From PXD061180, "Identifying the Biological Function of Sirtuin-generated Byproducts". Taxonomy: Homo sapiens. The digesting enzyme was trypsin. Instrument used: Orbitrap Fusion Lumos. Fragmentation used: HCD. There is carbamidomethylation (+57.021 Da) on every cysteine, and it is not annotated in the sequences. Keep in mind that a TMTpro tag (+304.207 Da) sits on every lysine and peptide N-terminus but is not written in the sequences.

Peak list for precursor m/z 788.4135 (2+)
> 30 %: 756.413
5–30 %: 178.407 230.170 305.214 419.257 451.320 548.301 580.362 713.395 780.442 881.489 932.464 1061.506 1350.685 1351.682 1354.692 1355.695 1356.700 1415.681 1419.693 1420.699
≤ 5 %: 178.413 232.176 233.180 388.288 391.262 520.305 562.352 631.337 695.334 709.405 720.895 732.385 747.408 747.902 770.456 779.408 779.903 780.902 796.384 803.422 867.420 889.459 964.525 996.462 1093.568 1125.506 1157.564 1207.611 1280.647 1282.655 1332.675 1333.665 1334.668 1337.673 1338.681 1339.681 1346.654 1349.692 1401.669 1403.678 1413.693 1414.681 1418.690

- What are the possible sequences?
  NEM[+15.9949]TAEEK 0.99

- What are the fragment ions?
  y1 451.320 | y2 580.362 | y3 709.405 | y4 780.442 | y5 881.489 | y7 1157.564 | b1 419.257 | b2 548.301 | b3 695.334 | b4 796.384 | b5 867.420 | b6 996.462 | b7 1125.506 | y2-H2O 562.352 | y6-CH4SO 964.525 | y7-CH4SO 1093.568 | b3-CH4SO 631.337 | b4-CH4SO 732.385 | b5-CH4SO 803.422 | b6-CH4SO 932.464 | b7-CH4SO 1061.506 | a1 391.262 | a2 520.305 | prec-CH4SO++ 756.413 | prec-H2O++ 779.408 | prec-NH3++ 779.903 | whole tag 305.214

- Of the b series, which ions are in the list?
  b1, b2, b3, b4, b5, b6 and b7.

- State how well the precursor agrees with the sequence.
  The mass error is +1.1 ppm, as the calculated m/z is 788.4126.

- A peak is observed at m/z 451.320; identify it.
  It is y1 at m/z 451.320: the last residue (K), charge 1+.